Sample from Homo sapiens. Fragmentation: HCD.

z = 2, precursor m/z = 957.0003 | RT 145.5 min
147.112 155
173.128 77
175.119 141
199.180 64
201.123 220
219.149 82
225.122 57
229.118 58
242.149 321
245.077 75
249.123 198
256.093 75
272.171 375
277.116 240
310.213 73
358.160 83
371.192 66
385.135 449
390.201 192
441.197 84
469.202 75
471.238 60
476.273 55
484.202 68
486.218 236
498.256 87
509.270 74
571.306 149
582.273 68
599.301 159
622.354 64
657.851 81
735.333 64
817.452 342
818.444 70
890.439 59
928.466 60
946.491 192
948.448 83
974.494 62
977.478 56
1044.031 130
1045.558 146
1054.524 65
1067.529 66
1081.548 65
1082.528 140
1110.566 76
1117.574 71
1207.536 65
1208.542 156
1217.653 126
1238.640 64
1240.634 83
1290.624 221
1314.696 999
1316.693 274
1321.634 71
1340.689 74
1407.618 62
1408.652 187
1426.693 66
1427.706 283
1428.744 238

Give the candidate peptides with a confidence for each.
LQEDLPTAVEPLMEVTK (confidence 0.99)

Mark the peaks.
y(12) 1314.696, y(7) 817.452, b(2) 242.149, b(4) 486.218, y(8) 946.491, b(5) 599.301, y(1) 147.112, a(5) 571.306, y(9) 1045.558, y(11) 1217.653, int PTAVE 498.256, int EDL 358.160, y(12)^2 657.851, b(5)-NH3 582.273, b(3) 371.192, b(2)-NH3 225.122, y(4) 476.273

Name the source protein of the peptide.
PHD finger protein 3 (PHF3, Q92576), residues 1417 to 1433.

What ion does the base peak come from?
That peak, m/z 1314.696, is y(12): the last 12 residues (PTAVEPLMEVTK), charge 1+.

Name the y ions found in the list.
y1, y4, y7, y8, y9, y11 and y12.

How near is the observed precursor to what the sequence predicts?
Using the theoretical m/z of 957.0004, one obtains an error of -0.1 ppm.